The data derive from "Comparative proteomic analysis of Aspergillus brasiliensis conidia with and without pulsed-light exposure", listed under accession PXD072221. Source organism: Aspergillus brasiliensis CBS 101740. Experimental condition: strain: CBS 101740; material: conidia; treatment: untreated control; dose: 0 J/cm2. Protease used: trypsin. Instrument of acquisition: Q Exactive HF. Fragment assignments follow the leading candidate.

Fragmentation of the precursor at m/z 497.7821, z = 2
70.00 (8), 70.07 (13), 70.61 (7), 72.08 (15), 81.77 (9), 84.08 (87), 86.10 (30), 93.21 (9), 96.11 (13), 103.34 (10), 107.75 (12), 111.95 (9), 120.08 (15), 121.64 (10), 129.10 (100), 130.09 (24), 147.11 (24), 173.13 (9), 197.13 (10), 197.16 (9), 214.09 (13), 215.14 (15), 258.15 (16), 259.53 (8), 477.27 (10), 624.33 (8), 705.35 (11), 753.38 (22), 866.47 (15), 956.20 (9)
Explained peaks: 147.11 is y1 | 477.27 is y4 | 753.38 is y6 | 866.47 is y7 | 129.10 is y1-H2O | 130.09 is y1-NH3 | 258.15 is y2-NH3 | 84.08 is immonium K-NH3 | 86.10 is immonium L/I | 120.08 is immonium F
Best hit: KLEFTTQK (confidence 0.99)
PTMs: none
Molecular formula: C45H75N11O14
Calculated monoisotopic mass: 993.5495 Da
Intensity explained: 62%
Bond coverage: 4 of 7
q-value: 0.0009
Order taken from the database: E3-F4, T5-Q7